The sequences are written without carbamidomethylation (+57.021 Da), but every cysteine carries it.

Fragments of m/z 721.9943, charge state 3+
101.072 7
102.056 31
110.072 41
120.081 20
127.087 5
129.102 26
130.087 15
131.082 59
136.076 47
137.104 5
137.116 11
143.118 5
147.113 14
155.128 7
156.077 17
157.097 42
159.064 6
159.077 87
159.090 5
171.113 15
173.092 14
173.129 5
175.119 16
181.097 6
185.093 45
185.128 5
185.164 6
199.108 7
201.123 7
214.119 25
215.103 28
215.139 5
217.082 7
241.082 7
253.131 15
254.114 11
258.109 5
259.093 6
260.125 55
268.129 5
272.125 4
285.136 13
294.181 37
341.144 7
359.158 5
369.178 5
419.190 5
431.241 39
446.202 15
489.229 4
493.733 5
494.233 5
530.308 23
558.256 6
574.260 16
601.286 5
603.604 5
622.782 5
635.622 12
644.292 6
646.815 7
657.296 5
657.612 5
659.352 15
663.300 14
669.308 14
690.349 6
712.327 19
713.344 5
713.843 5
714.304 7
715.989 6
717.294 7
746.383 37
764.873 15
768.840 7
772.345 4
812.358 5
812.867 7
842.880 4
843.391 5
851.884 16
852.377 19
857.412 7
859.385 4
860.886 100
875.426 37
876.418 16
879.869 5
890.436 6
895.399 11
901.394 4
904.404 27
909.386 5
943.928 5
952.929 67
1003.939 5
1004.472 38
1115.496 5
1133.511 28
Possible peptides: {"SATPSPSSSTQEEESEVHFK": "very strong"}
Molecular formula: C90H138N24O38 | Mass error: +0.3 ppm | Explained intensity: 72% | Cleavages seen: 15 of 19 | From protein: TOX high mobility group box family member 2 (TOX2, Q96NM4) | Location: 207-226 | Residues the ladder does not order: S1-A2, S8-Q11
Fragment ions: imm(Q) 101.072, imm(E) 102.056, imm(H) 110.072, imm(F) 120.081, y1-H2O 129.102, y1-NH3 130.087, a2 131.082, y1 147.113, internal-PS-CO 157.097, b2 159.077, internal-TP-CO 171.113, internal-AT 173.092, internal-TP-H2O 181.097, internal-PS 185.093, internal-TP 199.108, internal-ES 217.082, internal-EE-H2O 241.082, internal-SPS-H2O 254.114, internal-QE 258.109, internal-EE 259.093, b3 260.125, internal-SPS 272.125, internal-HF 285.136, y2 294.181, internal-TQE-H2O 341.144, internal-TQE 359.158, internal-PSPS 369.178, y3 431.241, y8-H2O^2 493.733, y8-H2O^2 M+1 494.233, y4 530.308, y9-H2O^2 558.256, y10-NH3^2 622.782, y17^3 635.622, y5 659.352, y18^3 669.308, p-H2O^3 715.989, y6 746.383, y13^2 768.840, y14^2 812.358, y14^2 M+1 812.867, y15-H2O^2 851.884, y15-NH3^2 852.377, y7-H2O 857.412, y15^2 860.886, y7 875.426, y16-H2O^2 895.399, y16^2 904.404, y17-H2O^2 943.928, y17^2 952.929, y8 1004.472, y9-H2O 1115.496, y9 1133.511

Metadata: Species: Homo sapiens. Experimental condition: material: formalin-fixed paraffin-embedded tumor tissue; clinical group: diffuse large B-cell lymphoma; mixed: patient tumor and super-SILAC cell line standard; extract: tryptic peptides, strong anion exchange fractionation. Protease for the digest: trypsin. Tandem mass spectra were obtained by HCD.